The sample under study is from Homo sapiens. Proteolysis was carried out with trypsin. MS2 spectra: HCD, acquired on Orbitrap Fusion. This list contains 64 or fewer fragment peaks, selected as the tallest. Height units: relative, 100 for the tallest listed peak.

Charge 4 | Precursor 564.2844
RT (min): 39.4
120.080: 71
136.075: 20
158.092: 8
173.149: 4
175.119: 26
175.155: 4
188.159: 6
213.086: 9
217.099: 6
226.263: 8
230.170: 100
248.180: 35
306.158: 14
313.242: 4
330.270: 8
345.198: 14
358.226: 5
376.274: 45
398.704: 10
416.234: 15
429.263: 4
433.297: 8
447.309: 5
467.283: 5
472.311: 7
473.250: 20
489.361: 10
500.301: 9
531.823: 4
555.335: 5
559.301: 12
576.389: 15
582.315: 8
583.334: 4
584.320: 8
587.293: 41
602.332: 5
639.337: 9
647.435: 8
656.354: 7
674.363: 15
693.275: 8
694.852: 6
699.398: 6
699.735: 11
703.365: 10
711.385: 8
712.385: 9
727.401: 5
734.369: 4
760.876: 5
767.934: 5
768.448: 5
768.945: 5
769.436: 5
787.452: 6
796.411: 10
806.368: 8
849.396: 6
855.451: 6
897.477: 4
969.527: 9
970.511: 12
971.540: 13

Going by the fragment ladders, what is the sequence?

The precursor's neutral mass is 2253.108 Da, given m/z 564.2844 and charge 4+.

For the y series, read from the C-terminus and start from water plus a proton (19.018):
y1 175.119: +156.101 = R
y2 306.158: +131.039 = M
y 693.275: +387.117 = residues not identified by this step
y 806.368: +113.093 = L/I
Interval from the last y ion to the full peptide (MH+): 1447.75 = residues not identified by this step

b ladder as read from the N-terminus, with a proton (1.007) as the base:
b1 345.198: +344.191 = D with the terminal +229.16
b2 416.234: +71.036 = A
b3 473.250: +57.016 = G
b4 587.293: +114.043 = N
b5 734.369: +147.076 = F
b6 849.396: +115.027 = D

Joining the ladders at b 849.396 and y 806.368: 599.36 = residues not identified by this step

That gives [+229.1629]-DAGNFD[599.36]L[387.117]MR; these steps do not settle the rest. Mass does not tell L from I, so L stands for either.

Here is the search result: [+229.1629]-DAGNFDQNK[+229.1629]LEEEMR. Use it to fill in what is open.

599.36: QNK[+229.1629], 599.359 by calculation
387.117: EEE, 387.128 by calculation
Total: 2253.110 Da calculated, 2253.108 Da from the precursor.

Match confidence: 99%
Marked peaks:
ion	m/z
imm(F)	120.080
y_1-17	158.092
y_1	175.119
tag ion	230.170
y_2	306.158
b_1	345.198
b_2	416.234
b_3	473.250
a_4	559.301
y_7(2+)	582.315
b_4	587.293
y_8(2+)	639.337
y_5	693.275
y_9-17(2+)	694.852
y_9(2+)	703.365
b_5	734.369
y_10(2+)	760.876
y_6	806.368
b_6	849.396